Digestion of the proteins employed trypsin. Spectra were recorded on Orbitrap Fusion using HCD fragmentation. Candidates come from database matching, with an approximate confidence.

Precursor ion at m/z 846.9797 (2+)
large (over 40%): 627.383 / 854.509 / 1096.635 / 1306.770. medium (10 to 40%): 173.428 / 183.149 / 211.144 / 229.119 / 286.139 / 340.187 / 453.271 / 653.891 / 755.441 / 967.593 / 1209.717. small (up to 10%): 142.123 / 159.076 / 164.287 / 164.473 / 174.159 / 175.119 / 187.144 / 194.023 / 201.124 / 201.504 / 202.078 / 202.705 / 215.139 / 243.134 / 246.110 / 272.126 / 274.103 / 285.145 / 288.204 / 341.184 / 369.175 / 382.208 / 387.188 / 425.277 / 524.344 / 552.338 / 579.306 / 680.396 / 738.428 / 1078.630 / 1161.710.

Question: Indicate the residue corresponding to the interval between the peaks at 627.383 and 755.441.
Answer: The gap equals 128.058 and corresponds to glutamine (Q), which has a residue mass of 128.059.

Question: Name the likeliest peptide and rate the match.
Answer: IN[Deamidated]GTPIELVQPEILR, very strong, 98%

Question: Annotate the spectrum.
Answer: internal GT at 159.076, y1 at 175.119, internal PI-CO at 183.149, a2 at 201.124, internal PI at 211.144, internal IE-CO at 215.139, b2 at 229.119, internal IE at 243.134, internal N[Deamidated]GT at 274.103, b3 at 286.139, y2 at 288.204, internal PIE at 340.187, b4-H2O at 369.175, b4 at 387.188, internal PIEL at 453.271, internal PIELV at 552.338, y5 at 627.383, y11++ at 653.891, internal PIELVQ at 680.396, y6 at 755.441, y7 at 854.509, y8 at 967.593, y9-H2O at 1078.630, y9 at 1096.635, y10 at 1209.717, y11 at 1306.770